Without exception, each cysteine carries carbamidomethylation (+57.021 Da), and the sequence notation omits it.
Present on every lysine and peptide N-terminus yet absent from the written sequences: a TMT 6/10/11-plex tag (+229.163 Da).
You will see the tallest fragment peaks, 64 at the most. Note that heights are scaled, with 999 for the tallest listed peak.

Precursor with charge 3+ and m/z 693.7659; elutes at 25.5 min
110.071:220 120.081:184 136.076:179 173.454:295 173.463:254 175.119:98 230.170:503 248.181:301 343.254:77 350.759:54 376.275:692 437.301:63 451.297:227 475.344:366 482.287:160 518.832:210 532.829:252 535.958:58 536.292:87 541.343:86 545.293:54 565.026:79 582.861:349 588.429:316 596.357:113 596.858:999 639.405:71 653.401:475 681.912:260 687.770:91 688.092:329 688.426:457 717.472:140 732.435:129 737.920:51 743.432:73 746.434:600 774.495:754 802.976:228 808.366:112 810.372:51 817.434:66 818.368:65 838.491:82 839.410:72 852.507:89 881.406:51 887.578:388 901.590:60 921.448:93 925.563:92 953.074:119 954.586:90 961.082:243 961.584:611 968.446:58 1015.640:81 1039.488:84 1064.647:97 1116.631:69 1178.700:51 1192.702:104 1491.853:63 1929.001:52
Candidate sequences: {"LKSNYQLGELVK": "99%"}
PTMs: only the fixed ones | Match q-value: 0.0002 | From protein: Exportin-7 (XPO7, Q9UIA9) | Residues whose order the peaks leave open: S3-N4
Assigned peaks: 136.076 imm. Y; 230.170 tag ion; 343.254 b(1); 350.759 b(2) 2+; 376.275 y(1); 451.297 b(4) 2+; 475.344 y(2); 532.829 b(5) 2+; 588.429 y(3); 596.858 b(6) 2+; 653.401 b(7) 2+; 681.912 b(8) 2+; 688.092 p-NH3 3+; 688.426 p-NH3 3+ 13C; 717.472 y(4); 737.920 b(9)-NH3 2+; 746.434 b(9) 2+; 774.495 y(5); 802.976 b(10) 2+; 852.507 b(11) 2+; 887.578 y(6); 901.590 b(4); 1015.640 y(7); 1064.647 b(5); 1178.700 y(8); 1192.702 b(6); 1491.853 b(9)

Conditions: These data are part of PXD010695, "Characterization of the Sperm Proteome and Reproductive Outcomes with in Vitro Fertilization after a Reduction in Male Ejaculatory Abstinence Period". The sample was sourced from Homo sapiens. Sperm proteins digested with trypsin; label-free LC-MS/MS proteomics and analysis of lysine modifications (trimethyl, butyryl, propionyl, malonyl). Conditions of this sample: material: sperm from semen; clinical group: normal. The proteins had been digested by trypsin. Acquisition details: instrument Orbitrap Fusion, fragmentation HCD.